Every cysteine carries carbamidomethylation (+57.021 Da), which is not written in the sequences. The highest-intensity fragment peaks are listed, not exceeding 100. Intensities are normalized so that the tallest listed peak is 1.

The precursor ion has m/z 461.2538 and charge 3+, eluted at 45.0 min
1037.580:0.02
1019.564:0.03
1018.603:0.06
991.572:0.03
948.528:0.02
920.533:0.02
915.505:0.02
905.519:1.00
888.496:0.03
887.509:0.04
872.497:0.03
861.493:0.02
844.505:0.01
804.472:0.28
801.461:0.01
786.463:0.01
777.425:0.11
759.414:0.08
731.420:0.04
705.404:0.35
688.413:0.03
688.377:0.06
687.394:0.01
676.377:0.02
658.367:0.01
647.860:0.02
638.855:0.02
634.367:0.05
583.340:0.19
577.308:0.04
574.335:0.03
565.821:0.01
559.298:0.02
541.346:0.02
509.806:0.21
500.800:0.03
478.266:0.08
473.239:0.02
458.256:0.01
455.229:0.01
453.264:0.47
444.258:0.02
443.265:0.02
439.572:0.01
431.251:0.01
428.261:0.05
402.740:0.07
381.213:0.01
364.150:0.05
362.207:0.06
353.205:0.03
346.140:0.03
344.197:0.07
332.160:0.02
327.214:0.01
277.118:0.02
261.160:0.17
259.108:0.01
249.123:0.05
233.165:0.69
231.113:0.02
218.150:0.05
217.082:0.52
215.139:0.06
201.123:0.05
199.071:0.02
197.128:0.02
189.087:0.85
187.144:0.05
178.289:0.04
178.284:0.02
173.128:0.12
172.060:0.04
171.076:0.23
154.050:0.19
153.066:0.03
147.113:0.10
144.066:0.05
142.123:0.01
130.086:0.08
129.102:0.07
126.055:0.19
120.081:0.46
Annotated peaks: 120.081 [immonium F] | 129.102 [y1-H2O] | 130.086 [y1-NH3] | 147.113 [y1] | 187.144 [IT-CO internal] | 189.087 [a2] | 197.128 [IT-H2O internal] | 199.071 [b2-H2O] | 201.123 [y2-NH3] | 215.139 [IT internal] | 217.082 [b2] | 218.150 [y2] | 233.165 [FI-CO internal] | 249.123 [EF-CO internal] | 259.108 [EF-H2O internal] | 261.160 [FI internal] | 277.118 [EF internal] | 327.214 [VAR internal] | 332.160 [PYA internal] | 344.197 [FIT-H2O internal] | 346.140 [b3-H2O] | 353.205 [y6^2+] | 362.207 [FIT internal] | 364.150 [b3] | 381.213 [y3] | 402.740 [y7^2+] | 428.261 [TVAR internal] | 444.258 [y8-H2O^2+] | 453.264 [y8^2+] | 478.266 [y4] | 500.800 [y9-H2O^2+] | 509.806 [y9^2+] | 574.335 [y10-H2O^2+] | 583.340 [y10^2+] | 634.367 [y5] | 638.855 [y11-H2O^2+] | 647.860 [y11^2+] | 688.377 [y6-NH3] | 705.404 [y6] | 804.472 [y7] | 887.509 [y8-H2O] | 888.496 [y8-NH3] | 905.519 [y8] | 1018.603 [y9]
Best candidate: SEFITVARPYAK (99%)
Mods: none
Precursor error: -0.4 ppm
Explained intensity: 80%
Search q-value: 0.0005
Protein match: ATP synthase subunit delta (atpH, P0ABA5)
Protein positions: 2-13
Species: Escherichia coli

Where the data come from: Sample organism: Escherichia coli. The sample: run type: fraction series; strain: K12; material: affinity pull-down eluate from cell lysate; genotype: SPA-tagged rpoB; treatment: anti-FLAG pull-down, bait RpoB; extract: sulfo-SDA crosslinked tryptic peptides, peptide size exclusion fraction; fraction: SEC fraction 11. Digested with trypsin. Instrument = Orbitrap Fusion Lumos.